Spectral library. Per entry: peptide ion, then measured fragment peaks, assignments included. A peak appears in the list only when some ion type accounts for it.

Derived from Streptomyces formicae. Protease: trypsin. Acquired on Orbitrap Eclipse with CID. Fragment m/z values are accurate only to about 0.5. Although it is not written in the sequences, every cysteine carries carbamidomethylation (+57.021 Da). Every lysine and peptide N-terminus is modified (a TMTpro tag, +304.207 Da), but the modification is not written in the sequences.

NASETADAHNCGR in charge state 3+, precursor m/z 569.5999
- 357.64  53% (y6^2)
- 490.32  24% (b2)
- 506.19  100% (y4)
- 601.27  30% (b9^2)
- 643.29  62% (y5)
- 644.22  15% (y5 13C)
- 706.42  48% (b4)
- 707.47  17% (b4 13C)
- 714.30  22% (y6)
- 829.32  37% (y7)
- 878.48  12% (b6)
- 993.50  49% (b7)
- 1064.59  26% (b8)
Certainty: 99%

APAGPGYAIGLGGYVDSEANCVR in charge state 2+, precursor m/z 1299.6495
- 376.25  19% (b1)
- 434.10  2% (y3)
- 516.24  3% (a3)
- 544.29  11% (b3)
- 545.29  2% (b3 13C)
- 548.28  4% (y4)
- 601.33  13% (b4)
- 619.27  12% (y5)
- 727.33  9% (a6)
- 748.31  4% (y6)
- 755.45  4% (b6)
- 818.32  4% (y7-NH3)
- 835.37  88% (y7)
- 836.37  16% (y7 13C)
- 890.51  7% (a7)
- 918.49  18% (b7)
- 919.44  4% (b7 13C)
- 950.38  21% (y8)
- 951.34  4% (y8 13C)
- 961.60  2% (a8)
- 989.45  29% (b8)
- 990.45  5% (b8 13C)
- 1049.48  13% (y9)
- 1050.45  4% (y9 13C)
- 1074.63  4% (a9)
- 1102.63  62% (b9)
- 1103.60  22% (b9 13C)
- 1112.00  82% (y22^2)
- 1159.63  14% (b10)
- 1160.59  5% (b10 13C)
- 1212.46  8% (y10)
- 1213.47  3% (y10 13C)
- 1251.49  2% (y11-H2O)
- 1269.57  19% (y11)
- 1270.53  8% (y11 13C)
- 1272.69  34% (b11)
- 1273.65  10% (b11 13C)
- 1309.58  3% (y12-NH3)
- 1326.52  64% (y12)
- 1327.55  23% (y12 13C)
- 1329.77  7% (b12)
- 1330.73  3% (b12 13C)
- 1386.71  4% (b13)
- 1439.60  15% (y13)
- 1440.54  5% (y13 13C)
- 1479.65  4% (y14-NH3)
- 1496.65  100% (y14)
- 1497.62  50% (y14 13C)
- 1549.81  9% (b14)
- 1550.73  3% (b14 13C)
- 1592.68  2% (y15-NH3)
- 1609.70  35% (y15)
- 1610.70  17% (y15 13C)
- 1648.83  13% (b15)
- 1649.86  5% (b15 13C)
- 1680.73  32% (y16)
- 1681.71  18% (y16 13C)
- 1763.89  57% (b16)
- 1764.90  26% (b16 13C)
- 1843.80  8% (y17)
- 1844.75  5% (y17 13C)
- 1900.76  5% (y18)
- 1979.94  10% (b18)
- 1997.85  26% (y19)
- 1998.84  17% (y19 13C)
Certainty: 99%